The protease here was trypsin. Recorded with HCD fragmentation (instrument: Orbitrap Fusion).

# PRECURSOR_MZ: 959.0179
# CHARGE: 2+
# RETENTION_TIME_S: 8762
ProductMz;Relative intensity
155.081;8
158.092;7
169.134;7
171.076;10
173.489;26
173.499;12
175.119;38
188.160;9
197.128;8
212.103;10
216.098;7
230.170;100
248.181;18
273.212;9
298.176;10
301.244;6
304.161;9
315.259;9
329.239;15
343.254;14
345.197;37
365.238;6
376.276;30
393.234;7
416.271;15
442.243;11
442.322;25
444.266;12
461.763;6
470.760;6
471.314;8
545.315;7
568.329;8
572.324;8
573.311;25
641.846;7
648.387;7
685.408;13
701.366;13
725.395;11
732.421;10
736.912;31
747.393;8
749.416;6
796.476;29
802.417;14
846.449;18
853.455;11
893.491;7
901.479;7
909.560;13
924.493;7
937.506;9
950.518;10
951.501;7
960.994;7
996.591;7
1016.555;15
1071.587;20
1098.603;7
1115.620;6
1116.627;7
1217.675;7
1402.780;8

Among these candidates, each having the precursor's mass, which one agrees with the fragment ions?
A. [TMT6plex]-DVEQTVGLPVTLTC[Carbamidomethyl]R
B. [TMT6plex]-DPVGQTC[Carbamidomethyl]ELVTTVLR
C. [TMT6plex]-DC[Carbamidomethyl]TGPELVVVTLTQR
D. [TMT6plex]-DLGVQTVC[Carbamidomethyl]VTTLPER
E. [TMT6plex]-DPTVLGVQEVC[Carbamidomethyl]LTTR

A; [TMT6plex]-DVEQTVGLPVTLTC[Carbamidomethyl]R.

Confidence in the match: 0.99
Fragment annotation:
175.12 → y1
846.45 → y7
1016.56 → y9
1115.62 → y10
345.20 → b1
444.27 → b2
573.31 → b3
701.37 → b4
802.42 → b5
901.48 → b6
1071.59 → b8
158.09 → y1-NH3
1098.60 → y10-NH3
416.27 → a2
545.32 → a3
298.18 → internal PVT
230.17 → intact tag
1116.63 → y10 13C